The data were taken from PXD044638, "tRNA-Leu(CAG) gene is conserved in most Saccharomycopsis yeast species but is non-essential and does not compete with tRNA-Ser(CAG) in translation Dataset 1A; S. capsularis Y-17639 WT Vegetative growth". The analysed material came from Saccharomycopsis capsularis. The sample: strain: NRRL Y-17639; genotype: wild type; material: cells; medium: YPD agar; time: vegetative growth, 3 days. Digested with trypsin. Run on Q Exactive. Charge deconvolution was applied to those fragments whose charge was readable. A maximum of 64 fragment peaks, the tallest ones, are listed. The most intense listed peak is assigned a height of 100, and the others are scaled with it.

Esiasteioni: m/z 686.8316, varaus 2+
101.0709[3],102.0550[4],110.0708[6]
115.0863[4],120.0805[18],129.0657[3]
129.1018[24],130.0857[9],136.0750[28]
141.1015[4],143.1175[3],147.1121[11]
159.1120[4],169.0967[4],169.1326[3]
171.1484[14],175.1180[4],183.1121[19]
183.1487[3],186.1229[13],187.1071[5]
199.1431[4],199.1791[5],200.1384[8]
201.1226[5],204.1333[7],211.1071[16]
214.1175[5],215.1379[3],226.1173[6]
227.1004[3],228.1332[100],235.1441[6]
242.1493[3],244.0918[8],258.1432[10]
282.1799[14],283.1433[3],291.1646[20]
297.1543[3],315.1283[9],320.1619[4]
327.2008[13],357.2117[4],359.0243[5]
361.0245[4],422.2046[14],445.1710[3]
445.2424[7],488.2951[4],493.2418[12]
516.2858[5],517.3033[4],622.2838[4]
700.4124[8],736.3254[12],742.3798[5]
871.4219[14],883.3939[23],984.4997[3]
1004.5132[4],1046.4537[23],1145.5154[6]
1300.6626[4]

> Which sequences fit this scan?
LNVYFNEAMSGK
Posterior probability: 99%

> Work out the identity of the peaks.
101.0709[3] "?",102.0550[4] "immonium E",110.0708[6] "?"
115.0863[4] "?",120.0805[18] "immonium F",129.0657[3] "?"
129.1018[24] "y1-H2O",130.0857[9] "y1-NH3",136.0750[28] "immonium Y"
141.1015[4] "?",143.1175[3] "?",147.1121[11] "y1"
159.1120[4] "?",169.0967[4] "?",169.1326[3] "?"
171.1484[14] "?",175.1180[4] "?",183.1121[19] "?"
183.1487[3] "?",186.1229[13] "y2-H2O",187.1071[5] "y2-NH3"
199.1431[4] "?",199.1791[5] "?",200.1384[8] "a2"
201.1226[5] "?",204.1333[7] "y2",211.1071[16] "b2-NH3"
214.1175[5] "int(NV)",215.1379[3] "?",226.1173[6] "?"
227.1004[3] "?",228.1332[100] "b2",235.1441[6] "?"
242.1493[3] "?",244.0918[8] "int(NE)",258.1432[10] "?"
282.1799[14] "?",283.1433[3] "?",291.1646[20] "y3"
297.1543[3] "?",315.1283[9] "int(NEA)",320.1619[4] "?"
327.2008[13] "b3",357.2117[4] "?",359.0243[5] "?"
361.0245[4] "?",422.2046[14] "y4",445.1710[3] "?"
445.2424[7] "?",488.2951[4] "?",493.2418[12] "y5"
516.2858[5] "?",517.3033[4] "?",622.2838[4] "y6"
700.4124[8] "?",736.3254[12] "y7",742.3798[5] "?"
871.4219[14] "?",883.3939[23] "y8",984.4997[3] "?"
1004.5132[4] "?",1046.4537[23] "y9",1145.5154[6] "y10"
1300.6626[4] "?"

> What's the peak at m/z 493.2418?
m/z 493.2418: y5, the last 5 residues (AMSGK), charge 1+.

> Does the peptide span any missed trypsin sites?
Missed sites: 0.

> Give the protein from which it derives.
Tubulin beta chain (Q9HGV8), residues 31 to 42; it is shared, with other genes numbering 1.

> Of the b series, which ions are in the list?
b2 and b3.